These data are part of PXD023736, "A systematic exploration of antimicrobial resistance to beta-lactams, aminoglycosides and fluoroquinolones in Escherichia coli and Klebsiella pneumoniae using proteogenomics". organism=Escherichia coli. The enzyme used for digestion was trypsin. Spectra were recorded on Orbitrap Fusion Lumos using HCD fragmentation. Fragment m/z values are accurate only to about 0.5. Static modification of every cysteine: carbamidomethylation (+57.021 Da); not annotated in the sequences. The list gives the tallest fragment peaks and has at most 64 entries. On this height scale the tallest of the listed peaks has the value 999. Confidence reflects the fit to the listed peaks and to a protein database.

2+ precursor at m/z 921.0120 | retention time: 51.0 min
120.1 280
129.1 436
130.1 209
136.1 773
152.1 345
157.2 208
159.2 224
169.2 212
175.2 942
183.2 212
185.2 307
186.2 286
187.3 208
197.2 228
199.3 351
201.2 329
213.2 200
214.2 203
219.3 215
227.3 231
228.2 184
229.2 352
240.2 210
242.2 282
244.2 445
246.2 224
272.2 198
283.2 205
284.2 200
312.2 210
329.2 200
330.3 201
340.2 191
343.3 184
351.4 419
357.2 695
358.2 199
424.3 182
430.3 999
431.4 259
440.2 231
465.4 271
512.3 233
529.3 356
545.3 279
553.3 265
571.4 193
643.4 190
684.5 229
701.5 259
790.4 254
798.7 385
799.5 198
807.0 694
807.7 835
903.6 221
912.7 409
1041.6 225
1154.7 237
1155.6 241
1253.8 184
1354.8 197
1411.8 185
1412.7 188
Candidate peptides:
1) LDQLTVIELDRDLAAR (confident)
Modified residues: none
Molecular formula: C79H137N23O27
Error: +2.2 ppm
Share of listed intensity explained: 41%
Cleavages seen: 9 of 15
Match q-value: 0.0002
Species: Escherichia coli
Order taken from the database: L1-D2, L4-T5, V6-E8, L9-D10, L13-A14
Identified fragments: 175.2 -> y1, 246.2 -> y2, 430.3 -> y4, 545.3 -> y5, 701.5 -> y6, 465.4 -> y8^2, 807.0 -> y14^2, 229.2 -> b2, 357.2 -> b3, 571.4 -> b5, 1411.8 -> b12, 798.7 -> b14^2, 157.2 -> y1-H2O, 684.5 -> y6-NH3, 1154.7 -> y10-NH3, 1354.8 -> y12-NH3, 340.2 -> b3-NH3, 553.3 -> b5-H2O, 201.2 -> a2, 329.2 -> a3, 358.2 -> b3 13C, 431.4 -> y4 13C, 1412.7 -> b12 13C